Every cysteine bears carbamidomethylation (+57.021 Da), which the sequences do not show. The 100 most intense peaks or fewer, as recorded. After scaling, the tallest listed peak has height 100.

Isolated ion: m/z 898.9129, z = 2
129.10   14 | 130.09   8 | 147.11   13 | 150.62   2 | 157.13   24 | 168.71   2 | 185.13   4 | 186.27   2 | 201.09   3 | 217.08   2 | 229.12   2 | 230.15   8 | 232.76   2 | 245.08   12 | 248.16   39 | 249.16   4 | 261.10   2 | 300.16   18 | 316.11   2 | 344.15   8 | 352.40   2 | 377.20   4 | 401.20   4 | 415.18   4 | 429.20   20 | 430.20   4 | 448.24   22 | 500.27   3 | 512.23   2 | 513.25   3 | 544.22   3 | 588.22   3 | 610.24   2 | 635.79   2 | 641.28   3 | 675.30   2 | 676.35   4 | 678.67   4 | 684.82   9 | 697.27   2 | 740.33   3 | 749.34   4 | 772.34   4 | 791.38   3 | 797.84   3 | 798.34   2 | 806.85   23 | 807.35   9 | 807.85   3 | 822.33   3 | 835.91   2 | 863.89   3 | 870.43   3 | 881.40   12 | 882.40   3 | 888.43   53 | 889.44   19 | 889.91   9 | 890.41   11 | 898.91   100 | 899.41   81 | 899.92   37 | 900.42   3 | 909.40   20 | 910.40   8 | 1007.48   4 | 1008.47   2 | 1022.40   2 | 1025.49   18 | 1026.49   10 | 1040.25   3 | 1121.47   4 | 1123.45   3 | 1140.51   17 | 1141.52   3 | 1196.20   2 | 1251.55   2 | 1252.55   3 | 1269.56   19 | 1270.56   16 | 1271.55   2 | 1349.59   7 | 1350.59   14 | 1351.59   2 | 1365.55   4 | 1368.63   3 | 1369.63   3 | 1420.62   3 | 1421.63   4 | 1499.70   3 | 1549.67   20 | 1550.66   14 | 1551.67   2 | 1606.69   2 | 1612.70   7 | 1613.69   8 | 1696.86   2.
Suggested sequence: AIDEVEDHPDLDAETK - almost certain
Modified residues: none | Calculated monoisotopic mass: 1795.8112 Da | Intensity explained: 92% | Cleavages seen: 13 of 15 | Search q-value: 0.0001 | Organism: Synechocystis sp. | Observed mass: 1795.811 Da
Peaks accounted for: 898.91 (precursor^2) | 899.41 (precursor^2 isotope) | 888.43 (y8) | 248.16 (y2) | 899.92 (precursor^2 2nd isotope) | 157.13 (a2) | 806.85 (y14^2) | 448.24 (y4) | 909.40 (b8) | 429.20 (b4) | 1549.67 (b14) | 1269.56 (y11) | 889.44 (y8 isotope) | 1025.49 (y9) | 300.16 (b3) | 1140.51 (y10) | 1270.56 (y11 isotope) | 1550.66 (b14 isotope) | 129.10 (y1-18) | 147.11 (y1) | 245.08 (internal DE) | 881.40 (a8) | 890.41 (precursor-18^2 isotope) | 1026.49 (y9 isotope) | 684.82 (y12^2) | 807.35 (y14^2 isotope) | 889.91 (precursor-18^2) | 910.40 (b8 isotope) | 1613.69 (y14 isotope) | 344.15 (internal DEV) | 130.09 (y1-17) | 230.15 (y2-18) | 1612.70 (y14) | 1349.59 (b12) | 676.35 (y6) | 1421.63 (b13 isotope) | 185.13 (b2) | 415.18 (internal DLDA) | 430.20 (b4 isotope) | 377.20 (y3) | 1121.47 (b10) | 749.34 (y13^2) | 249.16 (y2 isotope) | 1007.48 (y9-18) | 772.34 (b7) | 401.20 (a4) | 1141.52 (y10 isotope) | 740.33 (y13-18^2) | 1368.63 (y12) | 882.40 (a8 isotope) | 201.09 (internal AE) | 1420.62 (b13) | 791.38 (y7) | 870.43 (y8-18) | 1369.63 (y12 isotope) | 807.85 (y14^2 2nd isotope) | 641.28 (internal PDLDAE) | 797.84 (y14-18^2) | 1252.55 (y11-18 isotope) | 513.25 (y9^2) | 900.42 (precursor^2 3rd isotope) | 1251.55 (y11-18) | 798.34 (y14-18^2 isotope) | 1271.55 (y11 2nd isotope) | 1551.67 (b14 2nd isotope) | 316.11 (internal DAE) | 512.23 (internal PDLDA) | 217.08 (internal DE-28) | 229.12 (internal ID) | 1008.47 (y9-17) | 675.30 (b12^2)

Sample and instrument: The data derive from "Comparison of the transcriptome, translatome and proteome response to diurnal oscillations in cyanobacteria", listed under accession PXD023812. Sample species: Synechocystis sp. PCC 6803 substr. GT-I. For digestion, trypsin was used. Instrument = Q Exactive HF; fragmentation = HCD.